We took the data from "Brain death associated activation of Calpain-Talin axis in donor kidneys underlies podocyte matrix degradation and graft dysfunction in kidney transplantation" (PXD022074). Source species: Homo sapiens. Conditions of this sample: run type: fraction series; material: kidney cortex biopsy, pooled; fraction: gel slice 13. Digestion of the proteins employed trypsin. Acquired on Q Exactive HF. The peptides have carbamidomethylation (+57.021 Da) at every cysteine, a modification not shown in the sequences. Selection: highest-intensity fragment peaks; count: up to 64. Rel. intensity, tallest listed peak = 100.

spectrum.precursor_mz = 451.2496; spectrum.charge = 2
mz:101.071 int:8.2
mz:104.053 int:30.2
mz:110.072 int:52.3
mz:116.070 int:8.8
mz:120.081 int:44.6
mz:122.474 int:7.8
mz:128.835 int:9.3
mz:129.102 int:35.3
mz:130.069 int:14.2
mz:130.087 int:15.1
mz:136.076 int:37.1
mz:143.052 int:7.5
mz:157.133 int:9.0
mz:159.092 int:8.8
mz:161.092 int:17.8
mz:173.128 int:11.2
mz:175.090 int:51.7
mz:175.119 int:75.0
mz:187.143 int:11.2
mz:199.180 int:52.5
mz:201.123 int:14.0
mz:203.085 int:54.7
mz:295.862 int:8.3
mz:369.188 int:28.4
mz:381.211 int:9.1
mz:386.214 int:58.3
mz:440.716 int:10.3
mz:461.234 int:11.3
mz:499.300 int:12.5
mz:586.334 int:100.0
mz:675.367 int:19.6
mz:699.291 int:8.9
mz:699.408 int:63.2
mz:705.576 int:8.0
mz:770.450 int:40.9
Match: MAISIPNR (prob. 99%)
Modified residues: none
Chemical formula: C38H68N12O11S
Mass error: -0.5 ppm
Share of listed intensity explained: 57%
Species: Homo sapiens
Stretches of unproven order: P6-N7
Fragment matches:
* 586.334 = y5
* 175.119 = y1
* 699.408 = y6
* 386.214 = y3
* 203.085 = b2
* 175.090 = a2
* 770.450 = y7
* 104.053 = imm(M)
* 369.188 = y3-NH3
* 201.123 = internal IS
* 499.300 = y4
* 173.128 = internal IS-CO